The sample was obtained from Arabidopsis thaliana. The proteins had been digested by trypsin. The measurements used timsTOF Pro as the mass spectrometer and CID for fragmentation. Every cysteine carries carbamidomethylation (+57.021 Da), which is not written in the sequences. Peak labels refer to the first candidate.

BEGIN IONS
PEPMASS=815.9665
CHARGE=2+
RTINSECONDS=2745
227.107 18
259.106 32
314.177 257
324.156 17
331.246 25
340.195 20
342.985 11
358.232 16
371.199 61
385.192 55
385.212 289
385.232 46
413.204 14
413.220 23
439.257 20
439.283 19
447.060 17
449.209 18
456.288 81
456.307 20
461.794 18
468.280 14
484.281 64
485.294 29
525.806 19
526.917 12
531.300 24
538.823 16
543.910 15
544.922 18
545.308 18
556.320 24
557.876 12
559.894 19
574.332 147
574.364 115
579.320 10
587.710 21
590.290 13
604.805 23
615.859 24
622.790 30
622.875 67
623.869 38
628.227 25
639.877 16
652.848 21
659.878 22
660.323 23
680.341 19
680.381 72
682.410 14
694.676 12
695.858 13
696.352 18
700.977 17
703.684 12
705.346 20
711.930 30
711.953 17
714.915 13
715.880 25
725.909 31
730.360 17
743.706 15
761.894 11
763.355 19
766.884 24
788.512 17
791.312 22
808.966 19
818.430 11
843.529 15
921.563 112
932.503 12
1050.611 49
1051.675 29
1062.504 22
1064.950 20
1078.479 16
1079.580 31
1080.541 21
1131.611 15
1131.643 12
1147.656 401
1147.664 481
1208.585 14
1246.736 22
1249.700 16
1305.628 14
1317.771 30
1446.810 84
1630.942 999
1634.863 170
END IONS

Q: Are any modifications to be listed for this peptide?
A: No, none to report.

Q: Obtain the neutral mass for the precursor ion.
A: 1629.918 Da, i.e. (m/z − 1.00728) × 2.

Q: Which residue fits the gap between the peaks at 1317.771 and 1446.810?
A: The distance between the peaks is 129.039, which fits the residue mass of glutamate (E), 129.043.

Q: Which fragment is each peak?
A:
b3: 314.177
b4: 385.212
internal VPEL: 439.257
a5: 456.288
b5: 484.281
y9 2+: 525.806
y10 2+: 574.332
y11 2+: 623.869
y6: 680.381
y13-H2O 2+: 714.915
y8: 921.563
y9: 1050.611
y10: 1147.656
y11: 1246.736
y12: 1317.771
y13: 1446.810
p: 1630.942

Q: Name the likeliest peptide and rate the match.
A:
1. AIEAVPELKTYLGAR: high, 99%

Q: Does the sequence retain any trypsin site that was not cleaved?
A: The chain stayed uncut after K9, which makes 1.

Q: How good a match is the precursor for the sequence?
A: Computed m/z 815.9618, giving +5.8 ppm error.